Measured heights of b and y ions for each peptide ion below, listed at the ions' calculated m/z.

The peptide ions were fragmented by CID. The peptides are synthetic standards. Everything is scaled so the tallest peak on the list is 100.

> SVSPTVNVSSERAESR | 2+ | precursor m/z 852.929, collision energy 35
262.1510 / 32 y2
274.1397 / 2 b3
371.1925 / 1 b4
391.1936 / 3 y3
461.2229 / 1 y8^2
462.2307 / 17 y4
472.2402 / 3 b5
510.7571 / 2 y9^2
567.7785 / 3 y10^2
571.3086 / 5 b6
617.3127 / 5 y11^2
618.3318 / 24 y5
622.3175 / 2 b12^2
685.3515 / 3 b7
716.3630 / 52 y13^2
722.3574 / 2 b14^2
747.3744 / 6 y6
759.8790 / 43 y14^2
784.4199 / 2 b8
809.4132 / 9 y15^2
834.4064 / 27 y7
871.4520 / 1 b9
921.4385 / 10 y8
958.4840 / 1 b10
1020.5068 / 6 y9
1087.5266 / 4 b11
1134.5498 / 9 y10
1233.6182 / 2 y11
1243.6277 / 8 b12
1314.6648 / 5 b13
1334.6659 / 1 y12
1431.7186 / 3 y13
1443.7074 / 100 b14
1518.7507 / 1 y14
1530.7395 / 11 b15

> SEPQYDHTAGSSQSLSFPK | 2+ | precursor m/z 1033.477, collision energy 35
391.2340 / 3 y3
478.2660 / 5 y4
591.3501 / 3 y5
605.2566 / 3 b5
605.3091 / 3 y12^2
673.8386 / 6 y13^2
678.3821 / 8 y6
720.2835 / 3 b6
731.3521 / 1 y14^2
738.3053 / 2 b14^2
812.8837 / 6 y15^2
857.3424 / 13 b7
876.9130 / 9 y16^2
893.4727 / 7 y8
911.8976 / 4 b17^2
925.4394 / 100 y17^2
958.3901 / 15 b8
989.9607 / 15 y18^2
1086.4487 / 1 b10
1108.5634 / 25 y11
1209.6110 / 15 y12
1346.6699 / 28 y13
1461.6969 / 5 y14
1624.7601 / 1 y15
1675.7195 / 8 b16
1752.8187 / 1 y16
1849.8715 / 1 y17
1919.8406 / 1 b18

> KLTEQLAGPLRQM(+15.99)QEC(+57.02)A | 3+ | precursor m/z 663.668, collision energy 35
242.1863 / 2 b2
250.0856 / 9 y2
343.2340 / 2 b3
357.2133 / 1 b6^2
379.1282 / 2 y3
392.7318 / 2 b7^2
421.2425 / 5 b8^2
472.2766 / 3 b4
507.1868 / 4 y4
526.2366 / 3 y8^2
526.3110 / 3 b10^2
600.3351 / 9 b5
603.2737 / 26 y10^2
604.3615 / 15 b11^2
638.7923 / 9 y11^2
654.2222 / 47 y5
668.3908 / 4 b12^2
695.3343 / 2 y12^2
713.4192 / 5 b6
741.9085 / 29 b13^2
759.3636 / 3 y13^2
782.2808 / 5 y6
784.4564 / 11 b7
805.9378 / 38 b14^2
823.8849 / 2 y14^2
841.4778 / 14 b8
870.4591 / 100 b15^2
874.4088 / 5 y15^2
930.9507 / 19 y16^2
938.3818 / 7 y7
938.5306 / 7 b9
950.4744 / 12 b16^2
1051.4659 / 2 y8
1051.6146 / 2 b10
1148.5187 / 1 y9
1205.5402 / 2 y10
1207.7157 / 1 b11

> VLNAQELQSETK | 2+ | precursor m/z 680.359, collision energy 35
213.1598 / 12 b2
248.1605 / 20 y2
327.2027 / 26 b3
353.1925 / 3 y6^2
377.2031 / 9 y3
398.2398 / 25 b4
464.2351 / 100 y4
481.7431 / 8 y8^2
517.2617 / 3 y9^2
526.2984 / 21 b5
574.2831 / 67 y10^2
592.2937 / 58 y5
630.8251 / 24 y11^2
655.3409 / 25 b6
705.3777 / 68 y6
768.4250 / 18 b7
834.4203 / 96 y7
896.4836 / 39 b8
962.4789 / 93 y8
983.5156 / 10 b9
1033.5160 / 54 y9
1112.5582 / 15 b10
1147.5590 / 97 y10
1213.6060 / 9 b11
1260.6431 / 1 y11